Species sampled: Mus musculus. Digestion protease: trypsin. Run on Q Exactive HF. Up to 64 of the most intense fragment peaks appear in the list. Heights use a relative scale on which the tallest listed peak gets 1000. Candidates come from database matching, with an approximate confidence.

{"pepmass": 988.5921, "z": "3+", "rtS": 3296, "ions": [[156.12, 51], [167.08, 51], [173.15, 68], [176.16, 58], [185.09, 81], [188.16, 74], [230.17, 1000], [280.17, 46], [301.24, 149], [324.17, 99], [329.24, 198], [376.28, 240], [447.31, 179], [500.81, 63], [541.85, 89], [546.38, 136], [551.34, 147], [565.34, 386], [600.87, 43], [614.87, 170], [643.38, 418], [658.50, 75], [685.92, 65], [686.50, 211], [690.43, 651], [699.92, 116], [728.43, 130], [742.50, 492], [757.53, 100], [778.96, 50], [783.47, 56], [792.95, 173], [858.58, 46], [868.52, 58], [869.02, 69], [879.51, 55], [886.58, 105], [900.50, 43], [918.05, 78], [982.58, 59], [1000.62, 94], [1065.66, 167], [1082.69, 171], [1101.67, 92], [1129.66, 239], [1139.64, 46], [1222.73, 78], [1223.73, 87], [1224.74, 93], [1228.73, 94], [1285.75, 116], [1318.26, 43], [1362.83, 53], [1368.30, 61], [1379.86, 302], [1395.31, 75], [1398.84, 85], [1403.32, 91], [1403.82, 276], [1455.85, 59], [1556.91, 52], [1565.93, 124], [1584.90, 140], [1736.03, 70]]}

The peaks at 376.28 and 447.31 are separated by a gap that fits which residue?
The separation is 71.03, consistent with alanine (A) at residue mass 71.04.

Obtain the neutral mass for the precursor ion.
That works out to 2962.754 Da: (m/z − 1.00728) × 3.

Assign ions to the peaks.
y1 +K(tmt) at 376.28 | y2 +A at 447.31 | y3 +V at 546.38 | y5 +PV at 742.50 | y8 +PSR at 1082.69 | y8²⁺ at 541.85 | y11 +PSL at 1379.86 | y11²⁺ at 690.43 | y13 +GE at 1565.93 | y13²⁺ at 783.47 | y15 +GI at 1736.03 | y15²⁺ at 868.52 | y16²⁺ +V at 918.05 | y17²⁺ +E at 982.58 | y20²⁺ +AEN at 1139.64 | y21²⁺ +K(tmt) at 1318.26 | b1 +(tmt)-V at 329.24 | b2 +K(tmt) at 686.50 | b3 +A at 757.53 | b4 +E at 886.58 | b5 +N at 1000.62 | b5²⁺ at 500.81 | b6 +E at 1129.66 | b6²⁺ at 565.34 | b7 +V at 1228.73 | b7²⁺ at 614.87 | b8 +G at 1285.75 | b8²⁺ at 643.38 | b9 +I at 1398.84 | b9²⁺ at 699.92 | b10 +G at 1455.85 | b10²⁺ at 728.43 | b11 +E at 1584.90 | b11²⁺ at 792.95 | y8-NH3 at 1065.66 | y11-NH3 at 1362.83 | a1 at 301.24 | a2 at 658.50 | a4 at 858.58 | a6 at 1101.67 | a11 at 1556.91 | internal-PS-H2O at 167.08 | internal-PS at 185.09 | intact tag at 230.17 | y15²⁺ M+1 at 869.02

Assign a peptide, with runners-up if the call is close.
(tmt)-VK(tmt)AENEVGIGEPSLPSRPVVAK(tmt)
Estimated confidence: 99%

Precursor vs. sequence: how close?
Calc. m/z 988.5881, error +4.1 ppm.

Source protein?
Titin (Ttn, A2ASS6), residues 20259 to 20280.

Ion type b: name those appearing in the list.
b1, b2, b3, b4, b5, b6, b7, b8, b9, b10 and b11.

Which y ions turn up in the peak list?
y1, y2, y3, y5, y8, y11, y13, y15, y16, y17, y20 and y21.